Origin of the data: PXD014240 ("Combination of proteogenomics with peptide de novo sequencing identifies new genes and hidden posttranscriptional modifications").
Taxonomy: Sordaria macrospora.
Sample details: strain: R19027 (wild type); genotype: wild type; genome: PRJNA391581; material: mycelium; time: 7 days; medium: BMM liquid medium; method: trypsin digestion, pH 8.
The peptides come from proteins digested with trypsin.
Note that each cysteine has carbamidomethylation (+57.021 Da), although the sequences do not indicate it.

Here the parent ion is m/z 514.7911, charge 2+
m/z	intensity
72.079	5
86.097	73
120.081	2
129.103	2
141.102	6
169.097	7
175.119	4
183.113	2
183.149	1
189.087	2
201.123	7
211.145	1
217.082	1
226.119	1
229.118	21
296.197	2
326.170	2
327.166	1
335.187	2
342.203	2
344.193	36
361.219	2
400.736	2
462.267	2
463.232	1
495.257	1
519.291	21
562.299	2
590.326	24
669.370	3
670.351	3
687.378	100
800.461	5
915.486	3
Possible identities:
1. LDIPAGTSVR, probability 99%
Molecular formula: C44H77N13O15
Monoisotopic mass: 1027.5662 Da
Mass error: +1.4 ppm
Backbone bonds with an ion: 8 of 9
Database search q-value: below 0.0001
Protein: Urease (SMACR_02858, A0A8S8ZTU4)
Precursor neutral mass: 1027.568 Da
Peak labels: y1 175.119, y3 361.219, y4 462.267, y5 519.291, y6 590.326, y7 687.378, y7^2+ 344.193, y8 800.461, y8^2+ 400.736, y9 915.486, b2 229.118, b3 342.203, y7-H2O 669.370, y7-NH3 670.351, y7-H2O^2+ 335.187, a2 201.123, internal-PA-CO 141.102, internal-PA 169.097, internal-IP-CO 183.149, internal-TS 189.087, internal-IP 211.145, internal-PAG 226.119, internal-DIP 326.170, internal-PAGT 327.166, immonium V 72.079, immonium L/I 86.097